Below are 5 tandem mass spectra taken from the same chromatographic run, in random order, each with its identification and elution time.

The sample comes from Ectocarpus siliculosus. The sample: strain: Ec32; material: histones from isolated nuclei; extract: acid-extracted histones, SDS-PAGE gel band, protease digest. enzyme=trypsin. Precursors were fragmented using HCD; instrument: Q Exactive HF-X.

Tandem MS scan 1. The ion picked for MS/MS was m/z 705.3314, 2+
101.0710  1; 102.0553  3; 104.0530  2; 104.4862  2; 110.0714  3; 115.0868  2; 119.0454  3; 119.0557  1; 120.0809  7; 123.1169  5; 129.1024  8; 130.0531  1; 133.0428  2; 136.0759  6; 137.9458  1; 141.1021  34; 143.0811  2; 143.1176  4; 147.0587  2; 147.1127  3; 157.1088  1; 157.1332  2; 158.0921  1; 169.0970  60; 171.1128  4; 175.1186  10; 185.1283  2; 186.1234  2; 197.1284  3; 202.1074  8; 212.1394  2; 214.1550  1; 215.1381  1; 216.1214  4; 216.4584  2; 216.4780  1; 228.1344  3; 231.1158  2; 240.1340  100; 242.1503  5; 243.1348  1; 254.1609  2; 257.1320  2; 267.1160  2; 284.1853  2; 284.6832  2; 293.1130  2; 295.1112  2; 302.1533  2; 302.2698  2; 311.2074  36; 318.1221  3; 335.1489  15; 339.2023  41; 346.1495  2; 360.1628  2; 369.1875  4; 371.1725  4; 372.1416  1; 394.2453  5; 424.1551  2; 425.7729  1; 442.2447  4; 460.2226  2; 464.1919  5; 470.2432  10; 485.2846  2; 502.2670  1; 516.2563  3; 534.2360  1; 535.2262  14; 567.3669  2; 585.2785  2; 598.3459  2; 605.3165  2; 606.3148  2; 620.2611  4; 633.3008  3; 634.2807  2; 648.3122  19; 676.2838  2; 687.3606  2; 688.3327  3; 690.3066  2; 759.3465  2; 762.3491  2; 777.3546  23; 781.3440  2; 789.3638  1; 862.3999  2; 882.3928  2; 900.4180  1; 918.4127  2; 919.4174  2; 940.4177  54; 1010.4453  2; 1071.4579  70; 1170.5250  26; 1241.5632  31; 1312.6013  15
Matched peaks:
ion	m/z
immonium E	102.0553
immonium M	104.0530
internal-AA-CO	115.0868
immonium C(cam)	133.0428
immonium Y	136.0759
a2	141.1021
internal-AA	143.0811
internal-AV-CO	143.1176
y1-H2O	157.1088
internal-LA-CO	157.1332
y1-NH3	158.0921
b2	169.0970
internal-AV	171.1128
y1	175.1186
internal-LA	185.1283
a3	212.1394
internal-EL-CO	215.1381
internal-VM	231.1158
b3	240.1340
internal-AAV	242.1503
internal-EL	243.1348
internal-MY-CO	267.1160
internal-YE	293.1130
internal-MY	295.1112
internal-AVM	302.1533
a4	311.2074
y2-NH3	318.1221
y2	335.1489
b4	339.2023
internal-MYE	424.1551
a5	442.2447
y3	464.1919
b5	470.2432
y4	535.2262
b6	633.3008
y5	648.3122
y6-H2O	759.3465
b7	762.3491
y6	777.3546
y7	940.4177
y8	1071.4579
y9	1170.5250
y10	1241.5632
y11	1312.6013
Peptide: PAAVMYELAEC(+57.02)R
Probability correct: 0.99
Also possible: none
Eluted at 58.4 min

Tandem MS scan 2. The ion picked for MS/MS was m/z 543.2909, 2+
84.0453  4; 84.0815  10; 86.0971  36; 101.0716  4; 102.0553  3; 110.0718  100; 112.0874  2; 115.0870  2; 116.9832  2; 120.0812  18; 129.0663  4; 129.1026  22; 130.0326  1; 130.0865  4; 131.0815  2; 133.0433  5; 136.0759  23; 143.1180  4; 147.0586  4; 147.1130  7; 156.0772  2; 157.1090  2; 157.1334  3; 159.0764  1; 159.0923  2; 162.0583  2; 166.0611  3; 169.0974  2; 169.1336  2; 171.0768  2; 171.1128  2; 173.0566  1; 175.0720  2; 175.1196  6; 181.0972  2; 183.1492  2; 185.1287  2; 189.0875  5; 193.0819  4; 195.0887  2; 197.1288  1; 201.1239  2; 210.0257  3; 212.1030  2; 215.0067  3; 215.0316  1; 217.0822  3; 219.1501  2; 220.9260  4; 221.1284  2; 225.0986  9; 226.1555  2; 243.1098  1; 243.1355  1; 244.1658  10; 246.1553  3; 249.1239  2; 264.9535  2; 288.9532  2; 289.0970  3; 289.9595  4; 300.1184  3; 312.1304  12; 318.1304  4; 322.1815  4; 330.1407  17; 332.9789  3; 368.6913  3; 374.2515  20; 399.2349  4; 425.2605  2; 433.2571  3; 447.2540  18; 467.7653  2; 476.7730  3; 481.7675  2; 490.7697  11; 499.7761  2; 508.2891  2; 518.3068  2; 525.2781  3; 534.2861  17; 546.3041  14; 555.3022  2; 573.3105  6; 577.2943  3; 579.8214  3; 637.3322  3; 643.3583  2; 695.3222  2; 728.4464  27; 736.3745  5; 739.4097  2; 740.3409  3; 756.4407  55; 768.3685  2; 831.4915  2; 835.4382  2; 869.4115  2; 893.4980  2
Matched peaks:
ion	m/z
immonium E-H2O	84.0453
immonium L/I	86.0971
immonium E	102.0553
immonium H	110.0718
immonium R-NH3	112.0874
immonium F	120.0812
y2-H2O	175.0720
y2	193.0819
internal-HS	225.0986
internal-IE	243.1355
y3-H2O	312.1304
b5²⁺	322.1815
y3	330.1407
b3	399.2349
b7²⁺	447.2540
b8-H2O²⁺	481.7675
b8²⁺	490.7697
a4	518.3068
precursor-H2O²⁺	534.2861
b4	546.3041
b5	643.3583
a6	728.4464
b6-NH3	739.4097
b6	756.4407
b7	893.4980
Peptide: RIEFPIHSS
Probability correct: 0.98
Also possible: none
Eluted at 42.9 min

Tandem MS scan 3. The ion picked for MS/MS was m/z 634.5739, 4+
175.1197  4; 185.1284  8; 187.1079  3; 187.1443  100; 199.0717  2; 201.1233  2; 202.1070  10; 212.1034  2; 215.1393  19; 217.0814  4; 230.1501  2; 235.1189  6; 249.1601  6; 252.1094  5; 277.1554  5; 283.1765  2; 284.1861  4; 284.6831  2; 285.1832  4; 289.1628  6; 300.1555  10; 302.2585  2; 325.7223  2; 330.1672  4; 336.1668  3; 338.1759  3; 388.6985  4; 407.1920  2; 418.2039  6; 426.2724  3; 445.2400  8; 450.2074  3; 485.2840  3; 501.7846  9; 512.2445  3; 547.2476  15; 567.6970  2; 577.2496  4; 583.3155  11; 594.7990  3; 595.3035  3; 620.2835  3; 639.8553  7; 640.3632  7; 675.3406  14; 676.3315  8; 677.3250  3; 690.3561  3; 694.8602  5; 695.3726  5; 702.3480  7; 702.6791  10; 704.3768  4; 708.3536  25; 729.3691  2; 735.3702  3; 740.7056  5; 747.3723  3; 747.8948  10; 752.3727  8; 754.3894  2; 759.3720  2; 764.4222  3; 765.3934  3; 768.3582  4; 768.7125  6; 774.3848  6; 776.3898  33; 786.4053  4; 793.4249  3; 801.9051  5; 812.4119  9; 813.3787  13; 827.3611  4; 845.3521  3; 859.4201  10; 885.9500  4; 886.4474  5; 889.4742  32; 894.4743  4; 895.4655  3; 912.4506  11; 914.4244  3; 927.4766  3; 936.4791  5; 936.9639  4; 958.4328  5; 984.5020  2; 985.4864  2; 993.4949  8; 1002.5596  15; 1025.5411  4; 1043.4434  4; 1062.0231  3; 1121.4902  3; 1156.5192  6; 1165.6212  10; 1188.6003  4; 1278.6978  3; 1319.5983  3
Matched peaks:
ion	m/z
y1	175.1197
a2	187.1443
internal-ES-H2O	199.0717
b2	215.1393
internal-ES	217.0814
internal-TK	230.1501
internal-PH	235.1189
internal-LY-CO	249.1601
internal-HN	252.1094
internal-LY	277.1554
y3	289.1628
internal-SEL	330.1672
internal-TPH	336.1668
y6²⁺	338.1759
y7²⁺	388.6985
y4	418.2039
y8²⁺	445.2400
internal-TPHN	450.2074
y9²⁺	501.7846
b9-H2O²⁺	512.2445
y5	547.2476
y10²⁺	583.3155
b11-H2O²⁺	620.2835
y11²⁺	639.8553
y6	675.3406
b12-NH3²⁺	677.3250
y12-H2O²⁺	695.3726
y12²⁺	704.3768
y18³⁺	708.3536
y19³⁺	740.7056
b7-H2O	747.3723
y13²⁺	747.8948
y7-NH3	759.3720
b7	765.3934
b20³⁺	768.7125
y20³⁺	774.3848
y7	776.3898
y14²⁺	812.4119
y15²⁺	885.9500
y15²⁺+i	886.4474
y8	889.4742
b8	912.4506
y16-H2O²⁺	927.4766
y16²⁺	936.4791
y17²⁺	993.4949
y9	1002.5596
y18²⁺	1062.0231
y10	1165.6212
y11	1278.6978
Peptide: TITPHNTFESELYILTKEEGGR
Probability correct: 0.99
Also possible: none
Eluted at 67.6 min

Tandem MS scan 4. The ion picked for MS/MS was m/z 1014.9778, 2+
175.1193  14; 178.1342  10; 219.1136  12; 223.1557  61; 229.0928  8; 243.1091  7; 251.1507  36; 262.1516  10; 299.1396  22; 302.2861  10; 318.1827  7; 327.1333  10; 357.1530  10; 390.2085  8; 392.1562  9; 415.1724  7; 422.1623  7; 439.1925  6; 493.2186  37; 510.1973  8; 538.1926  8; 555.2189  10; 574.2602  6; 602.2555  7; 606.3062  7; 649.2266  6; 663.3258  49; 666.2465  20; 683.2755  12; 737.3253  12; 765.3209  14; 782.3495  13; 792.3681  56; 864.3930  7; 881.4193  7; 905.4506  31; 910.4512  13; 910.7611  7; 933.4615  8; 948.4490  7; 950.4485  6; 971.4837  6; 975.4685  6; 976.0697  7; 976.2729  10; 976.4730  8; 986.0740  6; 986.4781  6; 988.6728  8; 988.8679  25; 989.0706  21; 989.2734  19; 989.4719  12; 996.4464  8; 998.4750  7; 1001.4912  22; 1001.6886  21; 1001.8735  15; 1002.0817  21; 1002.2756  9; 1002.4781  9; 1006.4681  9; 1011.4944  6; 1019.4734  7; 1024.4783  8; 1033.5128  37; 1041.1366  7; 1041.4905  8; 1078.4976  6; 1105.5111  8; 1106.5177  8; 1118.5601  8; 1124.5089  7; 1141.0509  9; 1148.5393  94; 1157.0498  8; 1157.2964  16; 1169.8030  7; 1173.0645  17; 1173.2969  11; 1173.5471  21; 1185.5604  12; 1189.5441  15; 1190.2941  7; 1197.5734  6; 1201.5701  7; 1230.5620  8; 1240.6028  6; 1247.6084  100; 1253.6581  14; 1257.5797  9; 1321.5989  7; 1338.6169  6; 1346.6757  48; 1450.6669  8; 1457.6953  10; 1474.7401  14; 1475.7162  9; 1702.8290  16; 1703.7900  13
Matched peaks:
ion	m/z
y1	175.1193
internal-GGN	229.0928
internal-NQ	243.1091
y2	262.1516
a2	299.1396
b2	327.1333
internal-GGNQ	357.1530
y3	390.2085
internal-YGGN	392.1562
y4	493.2186
b5-NH3	538.1926
b5	555.2189
y5	606.3062
y6	663.3258
b6-NH3	666.2465
b6	683.2755
b7-NH3	765.3209
b7	782.3495
y7	792.3681
b8-NH3	864.3930
b8	881.4193
y8	905.4506
y17²⁺	933.4615
b9	996.4464
precursor-NH3²⁺	1006.4681
y9	1033.5128
b10	1124.5089
y10	1148.5393
y11-NH3	1230.5620
y11	1247.6084
y12	1346.6757
y13-NH3	1457.6953
y13	1474.7401
y16	1702.8290
Peptide: YYGGNQVVDQIEGLCQSR
Probability correct: 0.99
Also possible: none
Eluted at 79.7 min

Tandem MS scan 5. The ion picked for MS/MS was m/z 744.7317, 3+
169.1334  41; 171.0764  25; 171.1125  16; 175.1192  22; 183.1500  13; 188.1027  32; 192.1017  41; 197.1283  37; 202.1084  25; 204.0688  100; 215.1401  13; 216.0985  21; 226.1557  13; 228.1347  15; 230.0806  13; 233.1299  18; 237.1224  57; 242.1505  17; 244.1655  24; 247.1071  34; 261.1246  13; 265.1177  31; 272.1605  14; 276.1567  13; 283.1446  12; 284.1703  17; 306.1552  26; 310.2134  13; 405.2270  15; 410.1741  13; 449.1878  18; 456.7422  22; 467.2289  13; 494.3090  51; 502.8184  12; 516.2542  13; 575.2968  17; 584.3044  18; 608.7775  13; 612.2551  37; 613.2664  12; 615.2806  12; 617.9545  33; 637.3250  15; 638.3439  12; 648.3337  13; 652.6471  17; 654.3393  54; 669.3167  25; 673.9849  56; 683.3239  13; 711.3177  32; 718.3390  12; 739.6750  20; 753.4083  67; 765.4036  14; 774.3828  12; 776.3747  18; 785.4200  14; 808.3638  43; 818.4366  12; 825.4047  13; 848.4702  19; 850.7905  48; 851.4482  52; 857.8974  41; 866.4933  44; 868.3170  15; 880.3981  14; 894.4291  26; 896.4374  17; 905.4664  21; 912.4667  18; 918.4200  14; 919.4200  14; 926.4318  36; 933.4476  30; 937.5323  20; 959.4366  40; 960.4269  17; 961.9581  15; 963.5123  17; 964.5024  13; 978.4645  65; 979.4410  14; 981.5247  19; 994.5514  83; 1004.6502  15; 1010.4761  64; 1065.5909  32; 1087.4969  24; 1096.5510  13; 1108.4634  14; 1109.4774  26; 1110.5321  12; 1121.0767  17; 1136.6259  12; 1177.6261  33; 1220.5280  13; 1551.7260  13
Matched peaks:
ion	m/z
b2	171.1125
a3	244.1655
b3	272.1605
y2	284.1703
y4	494.3090
y5	654.3393
y6	753.4083
y16²⁺	818.4366
y7	866.4933
y8	937.5323
b10-H2O	964.5024
y9	994.5514
y10	1065.5909
y11	1136.6259
Peptide: LGTPLDQGSINAAGALVC(+57.02)PLHK
Probability correct: 0.99
Also possible: none
Eluted at 70.8 min